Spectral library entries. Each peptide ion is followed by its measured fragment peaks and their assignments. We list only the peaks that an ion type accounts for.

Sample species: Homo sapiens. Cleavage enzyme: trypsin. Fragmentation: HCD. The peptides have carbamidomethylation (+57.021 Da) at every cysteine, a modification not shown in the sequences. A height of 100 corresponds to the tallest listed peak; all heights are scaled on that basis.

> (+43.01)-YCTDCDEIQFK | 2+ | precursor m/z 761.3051
120.081 19 F immonium
129.102 41 y1-H2O
130.086 23 y1-NH3
133.043 72 C(cam) immonium
136.076 95 Y immonium
147.113 38 y1
179.082 72 a1
207.076 31 b1
234.091 13 CT-CO internal
262.086 16 CT internal
276.066 17 DC internal
276.173 5 y2-H2O
294.181 61 y2
359.103 10 CTD-H2O internal
367.107 25 b2
377.111 16 CTD internal
404.228 30 y3-H2O
405.106 16 CDE internal
405.213 33 y3-NH3
422.239 43 y3
520.134 11 DCDE internal
535.327 28 y4
569.252 7 y9-H2O 2+
646.352 5 y5-H2O
649.263 11 y10-H2O 2+
658.266 6 y10 2+
664.364 26 y5
779.396 41 y6
939.420 50 y7
1054.454 73 y8
1138.476 5 y9-NH3
1155.499 100 y9
1315.515 25 y10
Confidence: almost certain

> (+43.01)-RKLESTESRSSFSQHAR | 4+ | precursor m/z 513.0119
175.119 20 y1
192.111 23 y3 2+
200.114 11 b1
212.144 9 b3-H2O 2+
246.156 40 y2
383.216 80 y3
388.195 18 y10 3+
435.557 10 b11 3+
494.246 12 y4-NH3
508.510 17 p-H2O 4+
508.755 100 p-NH3 4+
509.005 80 p-NH3 4+ 13C
511.274 28 y4
553.307 9 b4-NH3
570.334 13 b4
581.278 10 y5-NH3
581.790 23 y10 2+
598.306 28 y5
637.803 15 y11-NH3 2+
644.323 8 b11-NH3 2+
646.311 27 y11 2+
652.834 12 b11 2+
696.835 25 y12 2+
726.366 14 b12 2+
740.353 51 y13 2+
760.871 18 b13-H2O 2+
761.377 24 b13-H2O 2+ 13C
769.879 11 b13 2+
770.384 13 b13 2+ 13C
804.875 13 y14 2+
833.918 20 b14 2+
870.425 9 b7-NH3
887.456 8 b7
Confidence: almost certain

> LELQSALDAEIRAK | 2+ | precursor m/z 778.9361
101.072 8 Q immonium
129.102 100 y1-H2O
130.086 11 y1-NH3
147.113 32 y1
215.139 36 a2
216.096 9 QS internal
225.123 12 b2-H2O
242.149 16 LQ internal
243.134 100 b2
356.219 18 b3
374.250 13 y3
484.280 10 b4
487.336 14 y4
592.815 26 y11-NH3 2+
657.870 76 y12 2+
687.414 44 y6
713.881 13 y13-NH3 2+
722.408 24 y13 2+
769.927 43 p-H2O 2+
770.425 59 p-NH3 2+
802.443 59 y7
915.537 66 y8
986.569 35 y9
1073.599 95 y10
1201.652 35 y11
1314.722 10 y12
Confidence: almost certain